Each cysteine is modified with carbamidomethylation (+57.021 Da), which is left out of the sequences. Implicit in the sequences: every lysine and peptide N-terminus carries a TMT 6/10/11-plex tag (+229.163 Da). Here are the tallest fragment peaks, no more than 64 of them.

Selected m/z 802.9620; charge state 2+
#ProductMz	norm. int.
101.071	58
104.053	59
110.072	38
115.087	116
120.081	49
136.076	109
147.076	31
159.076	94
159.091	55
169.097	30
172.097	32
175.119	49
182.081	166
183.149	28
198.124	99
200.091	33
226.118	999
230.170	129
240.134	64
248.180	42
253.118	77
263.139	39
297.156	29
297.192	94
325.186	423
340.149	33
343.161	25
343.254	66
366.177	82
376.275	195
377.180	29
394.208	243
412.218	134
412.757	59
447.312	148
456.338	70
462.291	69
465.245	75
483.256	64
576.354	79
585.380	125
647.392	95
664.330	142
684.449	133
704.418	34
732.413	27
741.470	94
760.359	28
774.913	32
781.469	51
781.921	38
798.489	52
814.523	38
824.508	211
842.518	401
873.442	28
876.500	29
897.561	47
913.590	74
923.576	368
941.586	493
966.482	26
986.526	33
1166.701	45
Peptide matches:
1) LIEVGTVPQVSAY: very high
PTMs: only the fixed ones
Theoretical neutral mass: 1603.9024 Da
Error: +4.4 ppm
Bond coverage: 11 of 12
Taxon: Oceanidesulfovibrio marinus
Order not fixed by the main ion series: P8-Q9
Peaks accounted for:
Imm-Q	101.071
Imm-Y	136.076
y1	182.081
whole tag	230.170
y2	253.118
internal VPQ	325.186
y3	340.149
b1	343.254
internal PQVS	412.218
b2	456.338
internal PQVSA	483.256
b3	585.380
y6	664.330
b4	684.449
b5	741.470
a6	814.523
b6-H2O	824.508
b6	842.518
a7	913.590
b7-H2O	923.576
b7	941.586
b9	1166.701

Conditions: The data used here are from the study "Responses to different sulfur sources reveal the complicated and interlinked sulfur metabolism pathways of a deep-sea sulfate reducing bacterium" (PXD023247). The biological material was derived from Oceanidesulfovibrio marinus. Sample conditions: run type: fraction series; strain: CS1; material: cells. Enzymatic digestion was performed using trypsin. Peptides were fragmented with HCD and the spectra were recorded on Q Exactive Plus.